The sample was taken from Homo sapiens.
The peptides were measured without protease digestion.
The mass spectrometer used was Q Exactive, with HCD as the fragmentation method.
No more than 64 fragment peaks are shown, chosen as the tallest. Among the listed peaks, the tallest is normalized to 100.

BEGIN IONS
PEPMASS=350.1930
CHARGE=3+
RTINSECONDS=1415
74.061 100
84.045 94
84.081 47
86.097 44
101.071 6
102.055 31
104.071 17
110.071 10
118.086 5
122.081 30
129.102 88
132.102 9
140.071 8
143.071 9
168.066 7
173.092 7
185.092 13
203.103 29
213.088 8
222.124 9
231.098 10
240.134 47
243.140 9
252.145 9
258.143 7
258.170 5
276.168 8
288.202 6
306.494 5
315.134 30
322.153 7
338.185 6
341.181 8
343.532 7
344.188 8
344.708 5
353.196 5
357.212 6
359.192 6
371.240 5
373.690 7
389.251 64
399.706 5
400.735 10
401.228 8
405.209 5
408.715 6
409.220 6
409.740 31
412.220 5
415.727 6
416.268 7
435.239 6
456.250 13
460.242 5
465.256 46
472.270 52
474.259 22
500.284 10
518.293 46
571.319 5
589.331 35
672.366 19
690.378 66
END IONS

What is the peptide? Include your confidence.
{"TEKTAETRL": 0.99}

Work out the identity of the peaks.
74.06,a1
84.05,E-18 immonium
84.08,K-17 immonium
86.10,L/I immonium
102.06,E immonium
132.10,y1
173.09,internal TA
203.10,a2
213.09,b2-18
231.10,b2
240.13,internal EK-18
258.14,internal EK
288.20,y2
322.15,b6-17^2
341.18,b3-18
344.19,prec-18^3
359.19,b3
371.24,y3-18
389.25,y3
400.74,y7-18^2
401.23,y7-17^2
409.74,y7^2
460.24,b4
465.26,y8-18^2
474.26,y8^2
500.28,y4-18
518.29,y4
571.32,y5-18
589.33,y5
672.37,y6-18
690.38,y6